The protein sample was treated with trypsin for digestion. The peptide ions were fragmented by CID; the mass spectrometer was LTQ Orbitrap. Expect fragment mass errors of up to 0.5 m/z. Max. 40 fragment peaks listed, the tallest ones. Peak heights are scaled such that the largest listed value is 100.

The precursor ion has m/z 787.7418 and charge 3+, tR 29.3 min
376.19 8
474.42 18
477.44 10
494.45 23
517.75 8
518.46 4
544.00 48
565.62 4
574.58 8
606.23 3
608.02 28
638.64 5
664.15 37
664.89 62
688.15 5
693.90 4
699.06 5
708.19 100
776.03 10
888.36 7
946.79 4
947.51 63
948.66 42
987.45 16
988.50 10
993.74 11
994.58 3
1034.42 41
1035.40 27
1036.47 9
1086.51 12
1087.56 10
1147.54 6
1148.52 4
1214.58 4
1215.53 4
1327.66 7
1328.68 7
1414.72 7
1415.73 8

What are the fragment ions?
ion	m/z
y1+	376.19
y6++	474.42
y2+	477.44
b7++	494.45
y7++	517.75
b8++	544.00
y8++	574.58
y3+	606.23
b9++	608.02
b10++	664.15
y10++	688.15
b11-H2O++	699.06
b11++	708.19
b6+	888.36
y6+	947.51
y6+ M+1	948.66
b7+	987.45
b7+ M+1	988.50
b16++	993.74
y7+	1034.42
y7+ M+1	1035.40
b8+	1086.51
b8+ M+1	1087.56
y8+	1147.54
y8+ M+1	1148.52
b9+	1214.58
b9+ M+1	1215.53
b10+	1327.66
b10+ M+1	1328.68
b11+	1414.72

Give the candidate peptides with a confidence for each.
1. (tmt)-AQSNEEVVQLSPDEETK(tmt) (confidence 0.99)

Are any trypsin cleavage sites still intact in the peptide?
Count: 0.